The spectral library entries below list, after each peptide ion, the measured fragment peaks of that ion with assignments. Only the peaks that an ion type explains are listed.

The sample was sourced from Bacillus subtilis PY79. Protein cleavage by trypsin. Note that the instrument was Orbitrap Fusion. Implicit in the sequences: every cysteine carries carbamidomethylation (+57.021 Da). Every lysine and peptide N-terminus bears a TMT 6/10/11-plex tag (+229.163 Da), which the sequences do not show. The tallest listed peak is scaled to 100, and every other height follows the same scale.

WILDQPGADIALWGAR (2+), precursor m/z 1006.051
158.093|5.0 = y1-NH3
175.120|17.6 = y1
226.119|4.1 = QP internal
229.120|3.2 = LD internal
230.171|100.0 = intact tag
244.094|3.6 = DQ internal
286.152|4.7 = y3-NH3
300.156|4.4 = ADI internal
303.179|5.8 = y3
315.147|2.7 = WGA internal
341.147|32.1 = DQP internal
388.256|35.3 = a1
416.251|80.7 = b1
454.232|6.1 = LDQP internal
472.232|9.5 = y4-NH3
489.259|9.5 = y4
501.340|12.3 = a2
525.269|8.2 = PGADIA internal
529.334|39.3 = b2
585.316|2.9 = y5-NH3
602.343|5.1 = y5
614.425|2.8 = a3
642.420|16.4 = b3
673.381|7.3 = y6
757.447|66.1 = b4
786.465|63.6 = y7
857.512|7.8 = a5
885.505|29.0 = b5
901.493|4.5 = y8
972.530|2.9 = y9
1029.550|9.3 = y10
1126.603|35.2 = y11
1225.644|11.0 = b9
1236.651|6.8 = y12-H2O
1237.637|36.7 = y12-NH3
1254.662|25.1 = y12
1369.688|7.0 = y13
1482.772|6.0 = y14
1483.775|8.1 = y14 13C
1595.856|3.8 = y15
1596.859|5.5 = y15 13C
Conf.: firm

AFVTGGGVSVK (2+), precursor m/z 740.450
120.081|3.2 = imm F
230.171|79.4 = intact tag
273.213|19.0 = a1
301.208|44.6 = b1
376.277|44.3 = y1
420.282|13.5 = a2
448.277|54.1 = b2
475.346|12.1 = y2
519.351|11.7 = a3
547.346|27.6 = b3
562.378|26.8 = y3
648.394|11.9 = b4
661.446|5.4 = y4
705.417|5.6 = b5
718.464|5.8 = y5
762.439|5.9 = b6
775.491|8.5 = y6
791.465|2.5 = a7
819.459|25.6 = b7
832.512|22.7 = y7
890.531|7.7 = a8
918.528|14.0 = b8
933.559|34.8 = y8
987.551|6.3 = b9-H2O
1005.559|16.4 = b9
1032.630|14.4 = y9
1086.612|2.8 = b10-H2O
1104.625|4.2 = b10
1179.700|15.3 = y10
1479.899|100.0 = precursor
Conf.: firm

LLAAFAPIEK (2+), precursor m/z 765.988
120.081|10.3 = imm F
230.171|100.0 = intact tag
315.261|24.2 = a1
343.255|45.8 = b1
376.277|37.6 = y1
428.345|6.3 = a2
456.340|37.3 = b2
505.320|16.6 = y2
527.378|37.7 = b3
570.421|5.3 = a4
598.415|47.7 = b4
715.459|58.4 = y4
745.484|29.7 = b5
786.495|21.4 = y5
816.522|18.8 = b6
1004.601|8.4 = y7
Conf.: firm

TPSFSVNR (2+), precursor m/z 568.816
120.081|5.0 = imm F
175.120|16.0 = y1
230.171|84.1 = intact tag
272.136|8.6 = y2-NH3
303.224|18.4 = a1
331.219|25.0 = b1
487.310|4.1 = a3
515.305|9.0 = b3
622.333|3.9 = y5
662.374|11.9 = b4
709.365|6.1 = y6
721.410|4.7 = a5
731.395|8.9 = b5-H2O
749.406|24.9 = b5
788.408|3.5 = y7-H2O
789.394|7.6 = y7-NH3
806.418|57.1 = y7
820.479|4.2 = a6
848.474|6.3 = b6
1136.630|100.0 = precursor
Conf.: firm

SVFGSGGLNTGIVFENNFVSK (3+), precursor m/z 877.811
120.081|30.3 = imm F
198.088|9.0 = NT-H2O internal
216.098|9.0 = NT internal
230.171|89.9 = intact tag
317.203|10.2 = b1
376.277|47.6 = y1
416.272|21.0 = b2
463.310|90.3 = y2
562.378|52.5 = y3
563.341|21.0 = b3
620.363|19.2 = b4
707.395|19.7 = b5
709.448|25.1 = y4
746.403|11.7 = b6-H2O
764.417|20.0 = b6
821.439|100.0 = b7
823.490|12.0 = y5
906.530|22.6 = a8
920.507|6.9 = y6-NH3
934.524|55.4 = b8
937.535|20.2 = y6
1048.568|38.9 = b9
1066.577|13.6 = y7
1131.604|46.5 = b10-H2O
1149.614|22.3 = b10
1188.623|33.6 = b11-H2O
1206.636|64.3 = b11
1213.647|18.3 = y8
1291.719|8.6 = a12
1312.716|8.6 = y9
1319.719|13.8 = b12
Conf.: firm

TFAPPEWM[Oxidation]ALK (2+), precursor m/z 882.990
120.081|12.1 = imm F
159.092|6.7 = imm W
230.171|100.0 = intact tag
303.224|12.0 = a1
324.156|8.8 = PPE internal
331.219|34.7 = b1
376.277|45.7 = y1
450.293|24.2 = a2
460.278|7.4 = b2-H2O
478.288|58.7 = b2
489.362|15.8 = y2
510.236|8.3 = PPEW internal
521.330|23.8 = a3
549.326|71.4 = b3
560.400|16.5 = y3
576.836|9.9 = y8-CH4SO 2+
608.835|4.1 = y8 2+
643.437|17.7 = y4-CH4SO
646.379|4.6 = b4
829.517|14.4 = y5-CH4SO
850.997|15.9 = precursor-CH4SO 2+
872.475|14.6 = b6
958.561|6.4 = y6-CH4SO
1030.561|10.9 = a7
1055.612|25.1 = y7-CH4SO
1058.551|5.2 = b7
1152.665|59.9 = y8-CH4SO
1223.697|10.3 = y9-CH4SO
Conf.: firm